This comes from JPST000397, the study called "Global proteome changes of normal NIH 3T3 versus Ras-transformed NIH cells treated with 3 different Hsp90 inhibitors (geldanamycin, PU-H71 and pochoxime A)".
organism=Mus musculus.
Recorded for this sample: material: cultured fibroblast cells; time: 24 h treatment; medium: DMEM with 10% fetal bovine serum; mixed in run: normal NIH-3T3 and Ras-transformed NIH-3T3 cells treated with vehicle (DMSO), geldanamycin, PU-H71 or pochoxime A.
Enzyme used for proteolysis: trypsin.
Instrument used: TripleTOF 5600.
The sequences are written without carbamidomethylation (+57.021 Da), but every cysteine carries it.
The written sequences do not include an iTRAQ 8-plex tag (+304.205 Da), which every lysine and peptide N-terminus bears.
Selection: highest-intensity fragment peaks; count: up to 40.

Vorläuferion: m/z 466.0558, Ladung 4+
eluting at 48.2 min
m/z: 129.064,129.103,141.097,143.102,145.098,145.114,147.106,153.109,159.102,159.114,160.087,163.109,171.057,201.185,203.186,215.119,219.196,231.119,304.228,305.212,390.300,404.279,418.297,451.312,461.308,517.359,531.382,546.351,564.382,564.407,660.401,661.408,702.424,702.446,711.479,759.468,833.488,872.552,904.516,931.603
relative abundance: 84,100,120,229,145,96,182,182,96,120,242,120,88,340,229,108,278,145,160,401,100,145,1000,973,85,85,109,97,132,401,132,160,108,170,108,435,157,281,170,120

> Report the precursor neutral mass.
The m/z less the proton mass (1.00728), all multiplied by 4, is 1860.194 Da.

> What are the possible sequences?
LQGGVLLAQILK
Confidence: 0.99

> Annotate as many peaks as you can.
305.212 [intact tag], 390.300 [a(1)], 418.297 [b(1)], 451.312 [y(1)], 546.351 [b(2)], 564.407 [y(2)], 660.401 [b(4)], 759.468 [b(5)], 872.552 [b(6)]

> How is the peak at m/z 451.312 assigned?
Ion: y(1). m/z: 451.312. Corresponds to the last residue (K), charge 1+.

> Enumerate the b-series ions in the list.
b1, b2, b4, b5 and b6.

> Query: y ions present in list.
y1 and y2.